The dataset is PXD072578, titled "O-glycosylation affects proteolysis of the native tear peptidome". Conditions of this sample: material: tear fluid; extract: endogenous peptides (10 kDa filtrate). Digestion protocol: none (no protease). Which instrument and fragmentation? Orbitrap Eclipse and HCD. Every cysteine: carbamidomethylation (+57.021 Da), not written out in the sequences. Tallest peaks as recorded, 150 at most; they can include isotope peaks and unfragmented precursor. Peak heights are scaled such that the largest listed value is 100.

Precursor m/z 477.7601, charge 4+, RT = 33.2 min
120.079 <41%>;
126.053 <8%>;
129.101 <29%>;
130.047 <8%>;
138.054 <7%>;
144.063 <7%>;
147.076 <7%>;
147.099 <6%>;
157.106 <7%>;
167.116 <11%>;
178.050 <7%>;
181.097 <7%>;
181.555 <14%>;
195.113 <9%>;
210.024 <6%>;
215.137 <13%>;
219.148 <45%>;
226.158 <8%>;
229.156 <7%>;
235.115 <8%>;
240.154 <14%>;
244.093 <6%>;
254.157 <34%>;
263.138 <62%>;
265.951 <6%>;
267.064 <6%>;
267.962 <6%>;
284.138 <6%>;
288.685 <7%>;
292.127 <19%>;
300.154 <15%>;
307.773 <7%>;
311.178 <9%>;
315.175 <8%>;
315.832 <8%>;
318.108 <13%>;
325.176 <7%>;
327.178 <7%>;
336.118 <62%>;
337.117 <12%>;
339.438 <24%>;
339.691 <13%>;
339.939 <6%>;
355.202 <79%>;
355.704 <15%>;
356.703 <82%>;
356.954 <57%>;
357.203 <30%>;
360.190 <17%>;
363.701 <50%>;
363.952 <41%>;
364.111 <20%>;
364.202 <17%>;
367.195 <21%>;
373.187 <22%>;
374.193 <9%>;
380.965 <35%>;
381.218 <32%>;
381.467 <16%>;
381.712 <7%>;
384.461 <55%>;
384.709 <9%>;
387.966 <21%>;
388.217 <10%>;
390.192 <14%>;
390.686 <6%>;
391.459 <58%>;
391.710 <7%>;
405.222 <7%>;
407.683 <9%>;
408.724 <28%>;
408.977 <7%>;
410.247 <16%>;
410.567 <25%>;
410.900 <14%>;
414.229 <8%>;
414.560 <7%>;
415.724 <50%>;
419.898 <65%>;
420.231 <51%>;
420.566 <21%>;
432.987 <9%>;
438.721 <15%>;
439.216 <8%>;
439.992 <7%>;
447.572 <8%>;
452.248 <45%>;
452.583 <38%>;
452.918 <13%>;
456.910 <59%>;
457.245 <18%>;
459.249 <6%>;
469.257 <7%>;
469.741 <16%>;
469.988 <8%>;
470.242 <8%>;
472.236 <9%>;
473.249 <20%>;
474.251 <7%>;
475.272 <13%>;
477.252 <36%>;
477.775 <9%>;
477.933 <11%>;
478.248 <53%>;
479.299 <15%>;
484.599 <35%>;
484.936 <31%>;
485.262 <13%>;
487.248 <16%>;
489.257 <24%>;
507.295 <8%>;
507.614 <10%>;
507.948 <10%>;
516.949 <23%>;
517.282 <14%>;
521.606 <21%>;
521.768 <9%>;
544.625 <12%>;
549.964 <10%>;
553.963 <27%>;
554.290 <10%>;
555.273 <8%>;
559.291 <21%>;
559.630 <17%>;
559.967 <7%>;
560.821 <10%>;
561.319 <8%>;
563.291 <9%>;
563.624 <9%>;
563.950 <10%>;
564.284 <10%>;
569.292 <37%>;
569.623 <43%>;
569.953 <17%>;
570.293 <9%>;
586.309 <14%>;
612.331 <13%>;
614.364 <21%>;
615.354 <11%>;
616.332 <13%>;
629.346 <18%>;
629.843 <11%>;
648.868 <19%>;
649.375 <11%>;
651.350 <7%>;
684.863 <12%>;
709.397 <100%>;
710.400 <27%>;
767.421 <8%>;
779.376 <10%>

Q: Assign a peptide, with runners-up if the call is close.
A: {"RPPKPGGHHRHPPPPPF": 0.99}

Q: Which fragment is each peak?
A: 120.079: F immonium; 240.154: b(4)^2; 254.157: b(2); 263.138: y(2); 288.685: b(5)^2; 360.190: y(3); 405.222: b(8)-H2O^2; 414.229: b(8)^2; 419.898: b(11)^3; 420.231: b(11)^3 iso1; 420.566: b(11)^3 iso2; 452.248: b(12)^3; 452.583: b(12)^3 iso1; 452.918: b(12)^3 iso2; 473.249: precursor-H2O^4; 484.599: b(13)^3; 484.936: b(13)^3 iso1; 516.949: b(14)^3; 517.282: b(14)^3 iso1; 554.290: y(5); 560.821: b(10)^2; 561.319: b(10)^2 iso1; 629.346: b(11)^2; 629.843: b(11)^2 iso1; 651.350: y(6)

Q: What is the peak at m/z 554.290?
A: The signal at m/z 554.290 is annotated y(5): the last 5 residues (PPPPF), charge 1+.

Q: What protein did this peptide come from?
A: Proline-rich protein 4 (PRR4, Q16378), residues 72 to 88.

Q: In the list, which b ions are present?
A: b2, b4, b5, b8, b10, b11, b12, b13 and b14.

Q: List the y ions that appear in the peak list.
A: y2, y3, y5 and y6.